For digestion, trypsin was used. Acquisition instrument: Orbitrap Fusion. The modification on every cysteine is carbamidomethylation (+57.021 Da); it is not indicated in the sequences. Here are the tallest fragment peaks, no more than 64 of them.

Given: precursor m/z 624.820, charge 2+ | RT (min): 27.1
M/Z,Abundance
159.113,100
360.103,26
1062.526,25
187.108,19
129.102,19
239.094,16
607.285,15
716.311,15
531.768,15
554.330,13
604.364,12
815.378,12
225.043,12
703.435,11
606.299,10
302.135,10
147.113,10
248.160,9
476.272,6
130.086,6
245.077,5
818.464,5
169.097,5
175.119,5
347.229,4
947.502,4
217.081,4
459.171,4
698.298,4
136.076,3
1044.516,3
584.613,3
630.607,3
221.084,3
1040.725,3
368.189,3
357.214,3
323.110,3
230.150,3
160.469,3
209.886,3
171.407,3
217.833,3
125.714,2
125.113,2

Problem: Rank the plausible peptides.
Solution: SVDEDVKEVTK (confidence 0.99)

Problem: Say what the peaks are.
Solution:
y1	147.113
y2	248.160
y3	347.229
y4	476.272
y5	604.364
y6	703.435
y7	818.464
y8	947.502
y9	1062.526
y9++	531.768
b2	187.108
b3	302.135
y1-H2O	129.102
y1-NH3	130.086
y2-H2O	230.150
y9-H2O	1044.516
b2-H2O	169.097
a2	159.113
int(DE-CO)	217.081
int(DE)	245.077
int(VKE)	357.214
int(DED)	360.103
int(VDED)	459.171